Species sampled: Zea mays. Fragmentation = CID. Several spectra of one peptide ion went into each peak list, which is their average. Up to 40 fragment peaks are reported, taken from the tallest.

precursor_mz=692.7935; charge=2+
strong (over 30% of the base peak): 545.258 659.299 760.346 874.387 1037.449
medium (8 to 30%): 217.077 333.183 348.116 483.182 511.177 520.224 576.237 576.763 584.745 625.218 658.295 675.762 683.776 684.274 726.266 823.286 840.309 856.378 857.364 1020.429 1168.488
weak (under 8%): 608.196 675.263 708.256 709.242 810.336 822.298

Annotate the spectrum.
* 333.183 = y_3 +GTR
* 545.258 = y_5 +PD
* 659.299 = y_6 +N
* 760.346 = y_7 +T
* 874.387 = y_8 +N
* 1037.449 = y_9 +Y
* 1168.488 = y_10 +M
* 584.745 = y_10²⁺
* 217.077 = b_2 +TD
* 348.116 = b_3 +M
* 511.177 = b_4 +Y
* 625.218 = b_5 +N
* 726.266 = b_6 +T
* 840.309 = b_7 +N
* 856.378 = y_8-H2O
* 857.364 = y_8-NH3
* 1020.429 = y_9-NH3
* 576.237 = y_10-NH3²⁺
* 608.196 = b_5-NH3
* 708.256 = b_6-H2O
* 709.242 = b_6-NH3
* 822.298 = b_7-H2O
* 823.286 = b_7-NH3
* 483.182 = a_4
* 683.776 = p-H2O²⁺
* 684.274 = p-NH3²⁺

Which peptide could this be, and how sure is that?
#1 TDMYNTNPDGTR, 99%

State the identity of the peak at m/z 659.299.
m/z 659.299 = y_6; the last 6 residues (NPDGTR), charge 1+.

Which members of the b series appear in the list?
b2, b3, b4, b5, b6 and b7.